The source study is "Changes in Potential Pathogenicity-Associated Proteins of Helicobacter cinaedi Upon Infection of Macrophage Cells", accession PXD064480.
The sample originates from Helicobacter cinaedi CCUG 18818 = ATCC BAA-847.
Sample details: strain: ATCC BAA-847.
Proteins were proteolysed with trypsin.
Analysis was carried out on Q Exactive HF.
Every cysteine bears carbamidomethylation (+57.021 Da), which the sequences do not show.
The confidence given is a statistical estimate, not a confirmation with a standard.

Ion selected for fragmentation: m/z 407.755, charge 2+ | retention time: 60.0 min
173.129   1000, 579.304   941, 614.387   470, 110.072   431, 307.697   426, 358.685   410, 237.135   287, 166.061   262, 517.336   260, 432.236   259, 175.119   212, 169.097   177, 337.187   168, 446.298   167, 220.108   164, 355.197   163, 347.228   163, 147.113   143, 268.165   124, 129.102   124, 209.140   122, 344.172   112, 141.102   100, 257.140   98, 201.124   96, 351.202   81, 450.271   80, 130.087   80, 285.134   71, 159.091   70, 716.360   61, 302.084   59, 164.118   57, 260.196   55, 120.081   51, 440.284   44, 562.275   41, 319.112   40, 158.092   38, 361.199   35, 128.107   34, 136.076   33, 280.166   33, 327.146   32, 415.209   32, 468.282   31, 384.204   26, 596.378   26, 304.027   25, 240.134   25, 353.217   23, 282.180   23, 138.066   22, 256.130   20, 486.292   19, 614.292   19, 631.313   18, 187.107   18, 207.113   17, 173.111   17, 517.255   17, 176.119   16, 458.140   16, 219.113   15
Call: SLPAVSIK
How sure: high
PTMs: none
Chemical formula: C37H67N9O11
Calculated mass: 813.4960 Da
Matched intensity: 43%
Bonds covered: 6 of 7
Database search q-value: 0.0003
Source protein: Ankyrin repeat protein (HCBAA847_0697, A0AAI8QGN2)
Taxon: Helicobacter cinaedi
Marked peaks:
173.129   1000 [a2], 579.304   941 [unknown], 614.387   470 [y6], 110.072   431 [unknown], 307.697   426 [y6(2+)], 358.685   410 [unknown], 237.135   287 [unknown], 166.061   262 [unknown], 517.336   260 [y5], 432.236   259 [unknown], 175.119   212 [unknown], 169.097   177 [unknown], 337.187   168 [unknown], 446.298   167 [y4], 220.108   164 [unknown], 355.197   163 [int. PAVS], 347.228   163 [y3], 147.113   143 [y1], 268.165   124 [int. PAV], 129.102   124 [y1-H2O], 209.140   122 [unknown], 344.172   112 [unknown], 141.102   100 [unknown], 257.140   98 [unknown], 201.124   96 [b2], 351.202   81 [b4-H2O], 450.271   80 [b5-H2O], 130.087   80 [y1-NH3], 285.134   71 [unknown], 159.091   70 [unknown], 716.360   61 [unknown], 302.084   59 [unknown], 164.118   57 [unknown], 260.196   55 [y2], 120.081   51 [unknown], 440.284   44 [a5], 562.275   41 [unknown], 319.112   40 [unknown], 158.092   38 [unknown], 361.199   35 [unknown], 128.107   34 [unknown], 136.076   33 [unknown], 280.166   33 [b3-H2O], 327.146   32 [unknown], 415.209   32 [unknown], 468.282   31 [b5], 384.204   26 [unknown], 596.378   26 [y6-H2O], 304.027   25 [unknown], 240.134   25 [unknown], 353.217   23 [unknown], 282.180   23 [int. LPA], 138.066   22 [unknown], 256.130   20 [unknown], 486.292   19 [unknown], 614.292   19 [unknown], 631.313   18 [unknown], 187.107   18 [unknown], 207.113   17 [unknown], 173.111   17 [unknown], 517.255   17 [unknown], 176.119   16 [unknown], 458.140   16 [unknown], 219.113   15 [unknown]